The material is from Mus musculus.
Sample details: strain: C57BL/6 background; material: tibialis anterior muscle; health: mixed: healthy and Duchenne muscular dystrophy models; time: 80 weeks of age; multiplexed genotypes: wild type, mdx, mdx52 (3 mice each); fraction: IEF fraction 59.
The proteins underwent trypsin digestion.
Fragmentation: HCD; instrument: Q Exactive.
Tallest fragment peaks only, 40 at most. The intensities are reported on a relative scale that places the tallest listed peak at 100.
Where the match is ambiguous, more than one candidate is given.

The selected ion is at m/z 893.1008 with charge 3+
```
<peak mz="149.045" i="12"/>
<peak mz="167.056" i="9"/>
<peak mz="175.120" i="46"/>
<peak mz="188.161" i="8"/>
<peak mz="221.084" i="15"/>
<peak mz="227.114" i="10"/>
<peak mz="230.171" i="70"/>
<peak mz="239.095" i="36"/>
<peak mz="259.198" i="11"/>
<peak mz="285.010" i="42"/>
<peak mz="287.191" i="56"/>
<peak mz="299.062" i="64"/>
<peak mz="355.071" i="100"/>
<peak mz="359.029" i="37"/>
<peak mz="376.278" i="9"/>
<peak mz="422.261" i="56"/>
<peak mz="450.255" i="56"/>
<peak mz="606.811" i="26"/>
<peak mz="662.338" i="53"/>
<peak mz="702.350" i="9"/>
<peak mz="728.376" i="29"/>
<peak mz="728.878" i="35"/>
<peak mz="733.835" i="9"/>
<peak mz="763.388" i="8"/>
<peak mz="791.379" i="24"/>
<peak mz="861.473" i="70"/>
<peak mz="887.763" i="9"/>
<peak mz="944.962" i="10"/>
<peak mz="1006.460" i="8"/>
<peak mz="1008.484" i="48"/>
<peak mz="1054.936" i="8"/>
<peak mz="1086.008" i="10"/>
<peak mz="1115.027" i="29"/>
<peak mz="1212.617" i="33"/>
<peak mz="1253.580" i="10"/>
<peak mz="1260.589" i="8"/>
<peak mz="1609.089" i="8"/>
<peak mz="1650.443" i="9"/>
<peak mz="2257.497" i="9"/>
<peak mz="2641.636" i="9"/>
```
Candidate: [TMT6plex]-GYPDETNSESRPPQQSC[Carbamidomethyl]VLQR (strong, 90%)
Molecular formula: C108[13C]4H178N33[15N]O40S; Precursor error: +1.5 ppm; Intensity explained: 50%; Backbone bonds with an ion: 8 of 20; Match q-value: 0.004; Organism: Mus musculus; Neutral mass: 2676.281 Da; Residues whose order the peaks leave open: P3-D4, T6-N7, S8-E9, S10-R11, P12-Q20
What each peak is:
```
<peak mz="149.045" i="12"/> = ?
<peak mz="167.056" i="9"/> = ?
<peak mz="175.120" i="46"/> = y1
<peak mz="188.161" i="8"/> = ?
<peak mz="221.084" i="15"/> = ?
<peak mz="227.114" i="10"/> = ?
<peak mz="230.171" i="70"/> = whole tag
<peak mz="239.095" i="36"/> = ?
<peak mz="259.198" i="11"/> = a1
<peak mz="285.010" i="42"/> = ?
<peak mz="287.191" i="56"/> = b1
<peak mz="299.062" i="64"/> = ?
<peak mz="355.071" i="100"/> = ?
<peak mz="359.029" i="37"/> = ?
<peak mz="376.278" i="9"/> = ?
<peak mz="422.261" i="56"/> = a2
<peak mz="450.255" i="56"/> = b2
<peak mz="606.811" i="26"/> = y10++
<peak mz="662.338" i="53"/> = b4
<peak mz="702.350" i="9"/> = ?
<peak mz="728.376" i="29"/> = y12++
<peak mz="728.878" i="35"/> = y12++ 13C
<peak mz="733.835" i="9"/> = ?
<peak mz="763.388" i="8"/> = ?
<peak mz="791.379" i="24"/> = b5
<peak mz="861.473" i="70"/> = ?
<peak mz="887.763" i="9"/> = ?
<peak mz="944.962" i="10"/> = ?
<peak mz="1006.460" i="8"/> = b7
<peak mz="1008.484" i="48"/> = y17++
<peak mz="1054.936" i="8"/> = ?
<peak mz="1086.008" i="10"/> = ?
<peak mz="1115.027" i="29"/> = ?
<peak mz="1212.617" i="33"/> = y10
<peak mz="1253.580" i="10"/> = ?
<peak mz="1260.589" i="8"/> = ?
<peak mz="1609.089" i="8"/> = ?
<peak mz="1650.443" i="9"/> = ?
<peak mz="2257.497" i="9"/> = ?
<peak mz="2641.636" i="9"/> = ?
```